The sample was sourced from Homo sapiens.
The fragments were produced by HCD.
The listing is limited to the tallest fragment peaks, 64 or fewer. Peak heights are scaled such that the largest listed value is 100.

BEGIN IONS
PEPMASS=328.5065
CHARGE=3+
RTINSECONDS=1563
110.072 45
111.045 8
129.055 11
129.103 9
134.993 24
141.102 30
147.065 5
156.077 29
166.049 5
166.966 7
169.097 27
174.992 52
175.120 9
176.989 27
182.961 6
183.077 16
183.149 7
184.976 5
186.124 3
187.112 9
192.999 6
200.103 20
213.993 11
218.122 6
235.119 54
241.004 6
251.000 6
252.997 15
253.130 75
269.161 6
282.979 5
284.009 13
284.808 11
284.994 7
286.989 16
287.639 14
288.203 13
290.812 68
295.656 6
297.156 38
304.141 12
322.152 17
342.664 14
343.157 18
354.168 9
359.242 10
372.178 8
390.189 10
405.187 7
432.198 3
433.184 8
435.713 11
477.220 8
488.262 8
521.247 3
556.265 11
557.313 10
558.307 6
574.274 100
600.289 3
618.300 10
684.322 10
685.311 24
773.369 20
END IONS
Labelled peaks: 110.072 Imm-H, 156.077 y1, 183.149 a2, 235.119 y2-H2O, 253.130 y2, 287.639 y5^2, 290.812 y8^3, 297.156 internal-PAQ, 304.141 internal-PSH-H2O, 322.152 internal-PSH, 342.664 y6-H2O^2, 343.157 y6-NH3^2, 372.178 y3-H2O, 390.189 y3, 435.713 y8^2, 477.220 y4, 556.265 y5-H2O, 574.274 y5, 618.300 internal-PAQPSH, 684.322 y6-H2O, 685.311 y6-NH3, 773.369 y7
Putative IDs:
* LPAQPSHPH - 0.99
Molecular formula: C44H66N14O12 | Monoisotopic mass: 982.4985 Da | Protein: Kelch-like protein 22 (KLHL22, Q53GT1) | Protein positions: 13-21 | Taxon: Homo sapiens